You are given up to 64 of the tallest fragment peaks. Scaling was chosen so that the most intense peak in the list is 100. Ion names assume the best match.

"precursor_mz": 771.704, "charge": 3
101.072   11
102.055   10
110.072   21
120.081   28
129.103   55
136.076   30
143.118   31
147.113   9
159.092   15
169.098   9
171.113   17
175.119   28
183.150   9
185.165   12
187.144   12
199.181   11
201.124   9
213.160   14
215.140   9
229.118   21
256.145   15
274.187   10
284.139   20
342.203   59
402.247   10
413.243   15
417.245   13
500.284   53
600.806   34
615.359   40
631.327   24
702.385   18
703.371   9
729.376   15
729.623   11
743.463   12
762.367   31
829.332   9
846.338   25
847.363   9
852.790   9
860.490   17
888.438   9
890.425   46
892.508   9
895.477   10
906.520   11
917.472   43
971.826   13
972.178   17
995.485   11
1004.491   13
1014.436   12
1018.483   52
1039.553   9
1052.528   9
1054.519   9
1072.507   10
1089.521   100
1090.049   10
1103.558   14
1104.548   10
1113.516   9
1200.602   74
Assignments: y1 175.119 | y3 417.245 | y6 702.385 | y8 917.472 | y9 1103.558 | y10 1200.602 | y10(2+) 600.806 | b9 846.338 | b11 1014.436 | b12 1113.516 | immonium Q 101.072 | immonium E 102.055 | immonium W 159.092
Putative peptide: GSAGDC(cam)LANPAVPWSQGIDIER (90%)
Formula: C98H153N29O34S | Explained intensity: 23% | Bond coverage: 8 of 21 | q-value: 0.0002 | Precursor neutral mass: 2312.090 Da
Likely also present: LDLIAQQMMPEVR, charge 2, m/z 772.40; its peaks: b2 229.118 | y2 274.187 | b3 342.203 | y4 500.284 | y5 631.327 | y6 762.367 | y7 890.425 | y8 1018.483 | y9 1089.521

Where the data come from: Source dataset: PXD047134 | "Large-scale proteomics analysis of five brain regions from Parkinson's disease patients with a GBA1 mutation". The sample was prepared from Homo sapiens. Experimental condition: material: brain tissue; clinical group: idiopathic Parkinson's disease. Digestion protease: trypsin. For these measurements the instrument was Q Exactive HF and fragmentation was done by HCD.